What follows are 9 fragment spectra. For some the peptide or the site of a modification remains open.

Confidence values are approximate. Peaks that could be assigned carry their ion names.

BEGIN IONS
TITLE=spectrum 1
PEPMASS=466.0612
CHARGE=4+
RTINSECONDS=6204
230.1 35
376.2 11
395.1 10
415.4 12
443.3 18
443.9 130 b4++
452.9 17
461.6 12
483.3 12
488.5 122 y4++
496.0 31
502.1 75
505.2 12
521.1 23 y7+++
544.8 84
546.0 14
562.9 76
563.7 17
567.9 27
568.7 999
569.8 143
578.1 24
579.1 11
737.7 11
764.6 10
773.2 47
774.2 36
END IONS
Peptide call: (tmt)-ALK(tmt)DK(tmt)IEK(tmt)
Assignment confidence: highly likely
Modifications: a TMT 6/10/11-plex tag on the N-terminus, a TMT 6/10/11-plex tag on K3, a TMT 6/10/11-plex tag on K5 and a TMT 6/10/11-plex tag on K8 | Species: Rattus norvegicus | Residues the ladder does not order: L2-D4, K5-K8

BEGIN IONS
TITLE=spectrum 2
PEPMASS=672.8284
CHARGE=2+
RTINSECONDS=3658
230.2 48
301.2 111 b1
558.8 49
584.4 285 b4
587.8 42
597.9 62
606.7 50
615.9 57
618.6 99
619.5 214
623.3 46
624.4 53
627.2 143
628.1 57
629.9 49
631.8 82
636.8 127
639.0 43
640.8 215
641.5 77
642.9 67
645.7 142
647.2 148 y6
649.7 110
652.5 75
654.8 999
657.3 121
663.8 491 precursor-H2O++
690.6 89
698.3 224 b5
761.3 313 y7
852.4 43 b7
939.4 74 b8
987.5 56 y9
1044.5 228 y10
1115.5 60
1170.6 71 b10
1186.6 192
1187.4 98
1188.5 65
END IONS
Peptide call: (tmt)-AGPENPGSAC(cam)R
Assignment confidence: highly likely
Modifications: a TMT 6/10/11-plex tag on the N-terminus and carbamidomethylation on C10 | Species: Rattus norvegicus | Residues the ladder does not order: P3-E4, P6-G7, A9-C10

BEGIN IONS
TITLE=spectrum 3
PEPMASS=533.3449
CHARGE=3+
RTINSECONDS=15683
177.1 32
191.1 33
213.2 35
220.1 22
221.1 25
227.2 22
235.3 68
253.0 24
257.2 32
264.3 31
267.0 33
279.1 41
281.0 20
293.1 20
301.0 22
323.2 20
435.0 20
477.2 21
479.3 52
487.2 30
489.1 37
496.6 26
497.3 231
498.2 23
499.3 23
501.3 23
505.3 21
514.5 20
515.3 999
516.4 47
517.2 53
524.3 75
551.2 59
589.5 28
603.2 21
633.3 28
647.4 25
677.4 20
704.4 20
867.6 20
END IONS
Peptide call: not identified

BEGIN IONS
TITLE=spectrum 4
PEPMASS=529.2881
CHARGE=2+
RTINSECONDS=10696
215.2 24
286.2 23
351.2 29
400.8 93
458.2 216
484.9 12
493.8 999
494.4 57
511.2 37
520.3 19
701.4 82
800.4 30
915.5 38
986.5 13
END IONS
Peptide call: unknown

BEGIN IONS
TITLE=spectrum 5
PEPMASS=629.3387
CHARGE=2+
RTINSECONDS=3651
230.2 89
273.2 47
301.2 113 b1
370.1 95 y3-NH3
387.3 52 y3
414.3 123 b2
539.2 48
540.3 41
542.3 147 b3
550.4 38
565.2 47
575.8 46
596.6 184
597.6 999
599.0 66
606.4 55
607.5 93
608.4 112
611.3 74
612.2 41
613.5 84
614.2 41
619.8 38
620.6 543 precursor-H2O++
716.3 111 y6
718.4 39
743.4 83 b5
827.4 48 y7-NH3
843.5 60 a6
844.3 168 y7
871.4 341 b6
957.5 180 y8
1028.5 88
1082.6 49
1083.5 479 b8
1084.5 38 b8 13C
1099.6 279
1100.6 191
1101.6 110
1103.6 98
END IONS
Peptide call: (tmt)-AIQSNQPDR
Assignment confidence: highly likely
Modifications: a TMT 6/10/11-plex tag on the N-terminus | Species: Rattus norvegicus | Residues the ladder does not order: S4-N5, P7-D8

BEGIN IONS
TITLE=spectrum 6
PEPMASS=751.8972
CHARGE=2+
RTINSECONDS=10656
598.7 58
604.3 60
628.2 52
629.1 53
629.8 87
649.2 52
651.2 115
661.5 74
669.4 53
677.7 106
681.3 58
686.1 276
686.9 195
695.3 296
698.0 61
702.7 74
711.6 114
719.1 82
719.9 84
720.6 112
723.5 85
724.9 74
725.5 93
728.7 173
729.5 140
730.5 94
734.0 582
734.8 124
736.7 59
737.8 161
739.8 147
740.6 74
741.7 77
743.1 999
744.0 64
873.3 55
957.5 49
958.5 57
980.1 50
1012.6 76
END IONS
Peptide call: unassigned

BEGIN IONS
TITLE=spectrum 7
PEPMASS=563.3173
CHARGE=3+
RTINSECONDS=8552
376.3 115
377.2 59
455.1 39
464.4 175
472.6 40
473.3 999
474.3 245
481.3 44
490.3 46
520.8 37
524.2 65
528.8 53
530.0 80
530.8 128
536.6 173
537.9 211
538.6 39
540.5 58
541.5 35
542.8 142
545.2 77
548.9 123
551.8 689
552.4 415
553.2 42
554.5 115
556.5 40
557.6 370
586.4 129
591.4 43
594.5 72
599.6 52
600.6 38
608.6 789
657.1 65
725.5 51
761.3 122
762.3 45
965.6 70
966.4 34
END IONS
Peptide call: not identified

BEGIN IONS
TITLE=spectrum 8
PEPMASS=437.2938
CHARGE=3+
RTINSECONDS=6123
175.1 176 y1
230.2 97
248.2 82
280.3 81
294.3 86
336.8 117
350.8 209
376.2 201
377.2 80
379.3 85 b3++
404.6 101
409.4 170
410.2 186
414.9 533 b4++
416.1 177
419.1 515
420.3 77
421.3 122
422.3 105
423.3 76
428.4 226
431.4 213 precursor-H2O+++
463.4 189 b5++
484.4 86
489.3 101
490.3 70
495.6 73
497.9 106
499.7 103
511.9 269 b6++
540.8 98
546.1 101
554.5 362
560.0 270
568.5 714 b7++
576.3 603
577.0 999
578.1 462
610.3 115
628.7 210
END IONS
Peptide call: (tmt)-GLK(tmt)APPLR
Assignment confidence: about even

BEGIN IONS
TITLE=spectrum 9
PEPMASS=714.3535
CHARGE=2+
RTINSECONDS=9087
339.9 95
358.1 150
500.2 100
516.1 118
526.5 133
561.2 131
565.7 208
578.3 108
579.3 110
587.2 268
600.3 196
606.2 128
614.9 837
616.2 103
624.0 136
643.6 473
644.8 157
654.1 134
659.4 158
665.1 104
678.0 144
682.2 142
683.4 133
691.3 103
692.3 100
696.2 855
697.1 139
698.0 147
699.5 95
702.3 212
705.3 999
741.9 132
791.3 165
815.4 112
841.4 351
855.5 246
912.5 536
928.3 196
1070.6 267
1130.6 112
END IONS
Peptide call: unassigned

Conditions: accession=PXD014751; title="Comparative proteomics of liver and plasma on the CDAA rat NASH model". organism=Rattus norvegicus. Conditions of this sample: strain: Han Wistar (RjHan:WI); time: 12 weeks on diet; diet: CDAA and CSAA animals mixed in one TMT plex. Protein digestion was performed with trypsin. Instrument: Orbitrap Fusion Lumos (fragmentation by CID). Fragment masses are of low resolution, good to about 0.5 m/z.